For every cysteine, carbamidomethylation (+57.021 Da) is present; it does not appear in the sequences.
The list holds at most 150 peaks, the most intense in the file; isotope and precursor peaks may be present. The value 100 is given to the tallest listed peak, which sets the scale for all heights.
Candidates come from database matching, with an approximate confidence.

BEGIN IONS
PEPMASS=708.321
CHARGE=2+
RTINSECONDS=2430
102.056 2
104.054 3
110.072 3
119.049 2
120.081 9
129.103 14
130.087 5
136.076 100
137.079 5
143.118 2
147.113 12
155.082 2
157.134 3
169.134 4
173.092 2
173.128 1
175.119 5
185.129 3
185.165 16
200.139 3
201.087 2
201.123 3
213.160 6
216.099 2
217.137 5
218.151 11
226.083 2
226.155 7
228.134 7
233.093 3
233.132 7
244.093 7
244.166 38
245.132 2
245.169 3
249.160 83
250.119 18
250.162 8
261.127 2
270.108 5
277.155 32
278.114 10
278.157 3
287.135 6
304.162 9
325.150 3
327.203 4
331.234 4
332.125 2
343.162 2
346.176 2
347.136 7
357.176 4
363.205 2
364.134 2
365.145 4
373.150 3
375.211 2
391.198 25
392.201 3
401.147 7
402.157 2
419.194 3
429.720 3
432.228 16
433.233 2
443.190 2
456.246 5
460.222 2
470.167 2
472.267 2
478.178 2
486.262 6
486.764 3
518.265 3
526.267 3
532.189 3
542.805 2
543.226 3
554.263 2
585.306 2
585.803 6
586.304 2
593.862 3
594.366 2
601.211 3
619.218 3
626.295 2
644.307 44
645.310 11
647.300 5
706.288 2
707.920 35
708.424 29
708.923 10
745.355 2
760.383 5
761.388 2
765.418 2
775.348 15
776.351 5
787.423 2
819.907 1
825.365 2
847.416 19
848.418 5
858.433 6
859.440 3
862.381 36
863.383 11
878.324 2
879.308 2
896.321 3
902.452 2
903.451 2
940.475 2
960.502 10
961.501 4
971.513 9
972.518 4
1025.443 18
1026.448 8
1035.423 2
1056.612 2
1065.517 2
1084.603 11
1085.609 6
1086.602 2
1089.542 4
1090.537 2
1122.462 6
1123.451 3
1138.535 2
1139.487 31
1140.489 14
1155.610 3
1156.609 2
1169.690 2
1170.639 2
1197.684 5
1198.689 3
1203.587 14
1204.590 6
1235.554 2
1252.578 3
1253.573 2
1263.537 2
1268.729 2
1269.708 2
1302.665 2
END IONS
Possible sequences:
  YLNYSMPDGMPK (prob. 0.99)
Modified residues: none
Calculated mass: 1414.6261 Da
Cleavages seen: 9 of 11
Protein: YijD family membrane protein (GPY51_06715, A0A6L9JQ68)
Organism: Photorhabdus laumondii
Precursor neutral mass: 1414.627 Da
Fragment ions: 147.11 y1 +K, 244.17 y2 +P, 432.23 y4 +GM, 644.31 y6 +PD, 775.35 y7 +M, 862.38 y8 +S, 1025.44 y9 +Y, 1139.49 y10 +N, 1252.58 y11 +L, 277.16 b2 +YL, 391.20 b3 +N, 554.26 b4 +Y, 129.10 y1-H2O, 130.09 y1-NH3, 226.16 y2-H2O, 626.30 y6-H2O, 1122.46 y10-NH3, 1235.55 y11-NH3, 249.16 a2, 363.21 a3, 526.27 a4, 200.14 int. LN-CO, 228.13 int. LN, 250.12 int. NY-CO, 270.11 int. PDG, 278.11 int. NY, 347.14 int. NYS-H2O, 365.15 int. NYS, 401.15 int. MPDG, 104.05 imm M, 136.08 imm Y, 137.08 imm Y isotope, 245.17 y2 isotope, 250.16 a2 isotope, 278.16 b2 isotope, 392.20 b3 isotope, 402.16 int. MPDG isotope, 433.23 y4 isotope, 645.31 y6 isotope, 776.35 y7 isotope, 863.38 y8 isotope, 1026.45 y9 isotope, 1123.45 y10-NH3 isotope, 1140.49 y10 isotope, 1253.57 y11 isotope

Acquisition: Species: Photorhabdus laumondii. Cell pellets lysed in deoxycholate buffer, reduced with TCEP, alkylated with chloroacetamide, trypsin digested, desalted on C18 spin columns; nanoLC C18 30 min gradient on Q Exactive Plus, label-free quantification. Protease for the digest: trypsin.